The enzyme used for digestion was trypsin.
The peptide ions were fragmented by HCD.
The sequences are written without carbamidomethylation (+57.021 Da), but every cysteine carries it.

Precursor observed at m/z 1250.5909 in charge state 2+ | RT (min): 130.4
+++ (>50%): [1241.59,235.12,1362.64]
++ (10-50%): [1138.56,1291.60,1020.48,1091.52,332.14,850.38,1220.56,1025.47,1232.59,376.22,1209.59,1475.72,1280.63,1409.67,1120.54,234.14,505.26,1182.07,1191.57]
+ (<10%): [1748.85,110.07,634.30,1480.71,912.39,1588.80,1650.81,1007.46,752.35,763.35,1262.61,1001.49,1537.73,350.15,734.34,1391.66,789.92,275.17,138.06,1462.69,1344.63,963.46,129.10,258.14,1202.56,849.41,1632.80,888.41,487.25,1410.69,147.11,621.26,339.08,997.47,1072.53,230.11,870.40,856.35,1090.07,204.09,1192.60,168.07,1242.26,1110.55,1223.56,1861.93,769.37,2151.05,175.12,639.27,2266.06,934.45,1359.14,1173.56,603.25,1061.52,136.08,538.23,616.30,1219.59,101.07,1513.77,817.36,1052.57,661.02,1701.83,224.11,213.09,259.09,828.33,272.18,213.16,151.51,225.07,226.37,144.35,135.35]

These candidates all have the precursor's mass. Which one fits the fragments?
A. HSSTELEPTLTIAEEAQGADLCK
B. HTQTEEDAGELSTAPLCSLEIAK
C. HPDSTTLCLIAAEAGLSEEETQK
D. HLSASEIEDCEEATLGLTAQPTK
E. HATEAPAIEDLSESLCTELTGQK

Final answer: C, HPDSTTLCLIAAEAGLSEEETQK.

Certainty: 0.90
Explained peaks: Imm-Q (101.07) | Imm-H (110.07) | y1-H2O (129.10) | y1 (147.11) | int. PD (213.09) | int. TQ (230.11) | b2 (235.12) | y2-NH3 (258.14) | int. EE (259.09) | y2 (275.17) | b3-H2O (332.14) | b3 (350.15) | y3 (376.22) | y4-H2O (487.25) | y4 (505.26) | b5 (538.23) | y5-H2O (616.30) | b6-H2O (621.26) | y5 (634.30) | b6 (639.27) | b7-H2O (734.34) | b7 (752.35) | y6 (763.35) | b15^2 (769.37) | y7 (850.38) | b8 (912.39) | y8 (963.46) | a9 (997.47) | b9-H2O (1007.46) | y9 (1020.48) | b9 (1025.47) | y10 (1091.52) | a10 (1110.55) | b10-H2O (1120.54) | b10 (1138.56) | y22-NH3^2 (1173.56) | y22^2 (1182.07) | b11-H2O (1191.57) | y11-H2O (1202.56) | b11 (1209.59) | y11 (1220.56) | precursor-H2O^2 (1241.59) | b12-H2O (1262.61) | b12 (1280.63) | y12 (1291.60) | y13-H2O (1344.63) | y13 (1362.64) | b13-H2O (1391.66) | b13 (1409.67) | b14-H2O (1462.69) | y14 (1475.72) | b14 (1480.71) | b15 (1537.73) | y15 (1588.80) | b16-H2O (1632.80) | b16 (1650.81) | y16 (1748.85) | y17 (1861.93) | y20 (2151.05) | y21 (2266.06)